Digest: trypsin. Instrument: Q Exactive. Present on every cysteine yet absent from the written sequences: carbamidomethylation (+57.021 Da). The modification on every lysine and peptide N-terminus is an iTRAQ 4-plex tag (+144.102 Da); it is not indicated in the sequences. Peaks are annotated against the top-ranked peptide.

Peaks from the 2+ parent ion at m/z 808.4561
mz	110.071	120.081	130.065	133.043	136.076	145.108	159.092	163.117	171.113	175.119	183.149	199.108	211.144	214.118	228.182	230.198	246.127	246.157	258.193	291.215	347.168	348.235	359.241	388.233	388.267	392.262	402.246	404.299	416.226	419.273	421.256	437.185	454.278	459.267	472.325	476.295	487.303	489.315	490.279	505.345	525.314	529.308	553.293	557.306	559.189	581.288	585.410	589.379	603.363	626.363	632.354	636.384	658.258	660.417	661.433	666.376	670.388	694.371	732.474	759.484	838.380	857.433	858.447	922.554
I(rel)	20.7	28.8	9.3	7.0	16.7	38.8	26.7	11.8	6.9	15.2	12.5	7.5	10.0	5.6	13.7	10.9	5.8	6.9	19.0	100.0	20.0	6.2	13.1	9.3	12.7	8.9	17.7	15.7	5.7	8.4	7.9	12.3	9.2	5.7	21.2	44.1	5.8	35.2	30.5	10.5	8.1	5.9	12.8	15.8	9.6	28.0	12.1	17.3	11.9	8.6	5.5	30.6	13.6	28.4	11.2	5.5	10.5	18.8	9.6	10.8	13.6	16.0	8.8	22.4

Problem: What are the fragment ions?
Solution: 291.22 y1 | 476.30 y3 | 145.11 intact tag | 660.42 y5 | 581.29 b3 | 922.55 y7 | 258.19 b1 | 694.37 b4 | 402.25 y2-17 | 589.38 y4 | 136.08 Imm-Y | 857.43 b5 | 553.29 a3 | 437.19 int(YCI) | 230.20 a1 | 759.48 y6 | 419.27 y2 | 421.26 b2 | 133.04 Imm-C(cam) | 459.27 y3-17 | 666.38 a4

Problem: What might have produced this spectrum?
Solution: LYCIYVAIGQK (very high, 99%)

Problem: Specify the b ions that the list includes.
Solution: b1, b2, b3, b4 and b5.

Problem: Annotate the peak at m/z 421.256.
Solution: Peak m/z 421.256 -> b2: the first 2 residues (LY), charge 1+.